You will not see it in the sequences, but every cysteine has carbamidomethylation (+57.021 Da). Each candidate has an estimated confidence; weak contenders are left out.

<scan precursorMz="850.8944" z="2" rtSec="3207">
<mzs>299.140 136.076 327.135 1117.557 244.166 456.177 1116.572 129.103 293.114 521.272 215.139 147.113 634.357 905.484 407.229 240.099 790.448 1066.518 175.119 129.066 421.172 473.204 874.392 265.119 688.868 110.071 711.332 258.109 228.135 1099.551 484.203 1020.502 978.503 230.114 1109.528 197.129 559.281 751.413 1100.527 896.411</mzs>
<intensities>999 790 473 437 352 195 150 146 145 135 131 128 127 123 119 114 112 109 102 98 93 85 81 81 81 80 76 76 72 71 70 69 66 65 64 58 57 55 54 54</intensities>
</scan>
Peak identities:
* 147.113 = y1 +K
* 244.166 = y2 +P
* 407.229 = y3 +Y
* 521.272 = y4 +N
* 634.357 = y5 +L
* 790.448 = y7 +GV
* 1020.502 = y9 +DN[Deamidated]
* 1117.557 = y10 +P
* 559.281 = y10^2
* 327.135 = b2 +YY
* 456.177 = b3 +E
* 129.103 = y1-H2O
* 1099.551 = y10-H2O
* 1100.527 = y10-NH3
* 299.140 = a2
* 228.135 = int. LN
* 230.114 = int. EQ-CO
* 240.099 = int. EQ-H2O
* 258.109 = int. EQ
* 265.119 = int. YE-CO
* 293.114 = int. YE
* 421.172 = int. YEQ
* 484.203 = int. PDN[Deamidated]GV
* 136.076 = imm Y
Putative IDs:
* YYEQPDN[Deamidated]GVLNYPK (confident)
Modifications: deamidation on N7; Calculated monoisotopic mass: 1699.7730 Da; Matched intensity: 78%; Bonds covered: 10 of 13; Taxon: Homo sapiens; Observed mass: 1699.774 Da

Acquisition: In terms of species, the sample is from Homo sapiens. Conditions of this sample: clinical group: histologically normal; time: adult; material: frontal cortex; extract: basic reversed-phase peptide fractionation; method: basic reversed-phase fractionation, LTQ Orbitrap Elite; fraction: 03. The digesting enzyme was trypsin. MS/MS fragmentation: HCD.